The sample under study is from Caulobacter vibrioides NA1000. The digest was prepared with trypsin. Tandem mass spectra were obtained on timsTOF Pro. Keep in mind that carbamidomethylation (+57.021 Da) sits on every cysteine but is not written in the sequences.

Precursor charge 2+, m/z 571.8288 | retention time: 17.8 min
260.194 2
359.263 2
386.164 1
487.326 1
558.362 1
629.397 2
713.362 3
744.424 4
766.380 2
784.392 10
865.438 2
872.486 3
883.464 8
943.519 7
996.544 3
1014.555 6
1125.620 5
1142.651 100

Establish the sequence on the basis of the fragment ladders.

A neutral mass of 1141.643 Da follows from the precursor at m/z 571.8288 with charge 2+.

y series (read from the C-terminus; start 19.018, water plus a proton):
y2 260.194: +241.176 = a gap (could be K + L/I, in either order)
y3 359.263: +99.069 = V
y(n) 487.326: +128.063 = a gap (could be Q, or A + G, in either order)
y(n) 558.362: +71.036 = A
y(n) 629.397: +71.035 = A
y(n) 744.424: +115.027 = D
y(n) 872.486: +128.062 = Q
y(n) 943.519: +71.033 = A
y(n) 1014.555: +71.036 = A
MH+ - last y ion: 128.10 = K

b ions: N-terminus first, starting mass one proton (1.007):
b(n) 713.362: +712.355 = a stretch that the mass alone does not identify
b(n) 784.392: +71.030 = A
b(n) 883.464: +99.072 = V
b(n) 996.544: +113.080 = L/I
The whole peptide (MH+ - H2O) lies 128.10 above the last b ion, matching K

The complement of y 487.326 lies 57.03 from b 713.362: G

KAAQDAAGAVIK matches; calculated mass 1141.646 Da. Note that the steps do not separate L from I.

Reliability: 99%
Fragment annotation: 1142.651 is precursor, 784.392 is b9, 883.464 is b10, 943.519 is y10, 1014.555 is y11, 744.424 is y8, 713.362 is b8, 996.544 is b11, 872.486 is y9, 629.397 is y7, 260.194 is y2, 766.380 is b9-H2O, 865.438 is b10-H2O, 359.263 is y3, 558.362 is y6, 386.164 is internal-AAQD, 487.326 is y5